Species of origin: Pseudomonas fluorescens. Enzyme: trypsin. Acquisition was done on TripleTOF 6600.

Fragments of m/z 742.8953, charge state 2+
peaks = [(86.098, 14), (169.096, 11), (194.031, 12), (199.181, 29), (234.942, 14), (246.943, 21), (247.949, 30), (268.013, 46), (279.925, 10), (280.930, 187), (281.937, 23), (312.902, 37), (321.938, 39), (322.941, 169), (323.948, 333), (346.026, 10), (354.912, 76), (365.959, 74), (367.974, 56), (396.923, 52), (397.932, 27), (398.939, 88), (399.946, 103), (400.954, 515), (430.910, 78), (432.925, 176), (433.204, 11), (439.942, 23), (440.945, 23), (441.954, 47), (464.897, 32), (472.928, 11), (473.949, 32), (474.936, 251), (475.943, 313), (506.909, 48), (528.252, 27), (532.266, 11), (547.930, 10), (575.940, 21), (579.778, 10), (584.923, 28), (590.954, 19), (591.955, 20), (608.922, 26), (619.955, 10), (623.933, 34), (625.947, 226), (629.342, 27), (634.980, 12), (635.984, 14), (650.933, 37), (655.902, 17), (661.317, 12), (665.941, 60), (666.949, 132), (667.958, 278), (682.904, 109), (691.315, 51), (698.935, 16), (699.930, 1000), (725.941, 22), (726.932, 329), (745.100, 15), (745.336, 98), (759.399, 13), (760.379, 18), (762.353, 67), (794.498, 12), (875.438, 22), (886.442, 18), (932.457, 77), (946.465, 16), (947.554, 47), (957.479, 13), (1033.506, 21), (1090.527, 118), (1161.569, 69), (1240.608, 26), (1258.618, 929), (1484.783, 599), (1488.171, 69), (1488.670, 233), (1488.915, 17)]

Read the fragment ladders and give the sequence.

The precursor is at m/z 742.8953, its charge is 2+, and its neutral mass is 1483.776 Da.

Stepping through the y ions from the C-terminus, beginning from water plus a proton (19.018):
y? 528.252: +509.234 = a gap of unknown composition
y? 691.315: +163.063 = Y
y? 762.353: +71.038 = A
y? 875.438: +113.085 = L/I
y? 932.457: +57.019 = G
y? 1033.506: +101.049 = T
y? 1090.527: +57.021 = G
y? 1161.569: +71.042 = A
y? 1258.618: +97.049 = P
MH+ minus the last y ion: 226.17 = a mass that would fit L/I + L/I

The steps fix <226.17>PAGTGLAY<509.234>, where a mass stands for residues that they leave open. L is written for L/I.

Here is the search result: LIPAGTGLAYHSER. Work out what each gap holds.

226.17 Da is LI, whose residues add up to 226.168.
509.234 Da is HSER, whose residues add up to 509.235.
Calculated mass 1483.778 Da; observed 1483.776 Da.

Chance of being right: 99%
Assigned peaks: 528.252: y_4, 691.315: y_5, 762.353: y_6, 875.438: y_7, 932.457: y_8, 1033.506: y_9, 1090.527: y_10, 1161.569: y_11, 1258.618: y_12, 1240.608: y_12-H2O, 199.181: a_2, 1484.783: parent, 86.098: imm L/I